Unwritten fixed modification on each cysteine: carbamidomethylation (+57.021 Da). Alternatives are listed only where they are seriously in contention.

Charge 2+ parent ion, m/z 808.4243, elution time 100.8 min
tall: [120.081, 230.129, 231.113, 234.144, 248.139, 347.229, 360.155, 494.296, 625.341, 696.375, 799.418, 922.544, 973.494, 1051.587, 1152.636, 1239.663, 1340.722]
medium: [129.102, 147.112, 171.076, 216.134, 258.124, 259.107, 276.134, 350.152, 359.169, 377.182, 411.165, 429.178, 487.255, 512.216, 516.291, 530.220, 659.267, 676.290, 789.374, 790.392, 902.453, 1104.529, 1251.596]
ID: QFTSTELIAMFLSK
Confidence: 99%
Mods: none | Elemental formula: C74H118N16O22S | Monoisotopic mass: 1614.8327 Da | Precursor mass error: +0.8 ppm | Explained intensity: 82% | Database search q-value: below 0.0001 | Taxon: Sordaria macrospora | Neutral mass: 1614.834 Da | Order not fixed by the main ion series: Q1-F2
Fragment annotation: 120.081 imm F, 129.102 y1-H2O, 147.112 y1, 216.134 y2-H2O, 234.144 y2, 248.139 a2, 258.124 b2-H2O, 259.107 b2-NH3, 276.134 b2, 347.229 y3, 350.152 AMF internal, 359.169 b3-H2O, 360.155 b3-NH3, 377.182 b3, 494.296 y4, 625.341 y5, 676.290 b6-H2O, 696.375 y6, 789.374 b7-H2O, 799.418 precursor-H2O²⁺, 902.453 b8-H2O, 922.544 y8, 973.494 b9-H2O, 1051.587 y9, 1104.529 b10-H2O, 1152.636 y10, 1239.663 y11, 1251.596 b11-H2O, 1340.722 y12

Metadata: organism=Sordaria macrospora. Conditions of this sample: strain: R19027 (wild type); genotype: wild type; genome: PRJNA391581; material: mycelium; time: 7 days; medium: BMM liquid medium; method: trypsin digestion, pH 8. Proteins were cut into peptides with trypsin.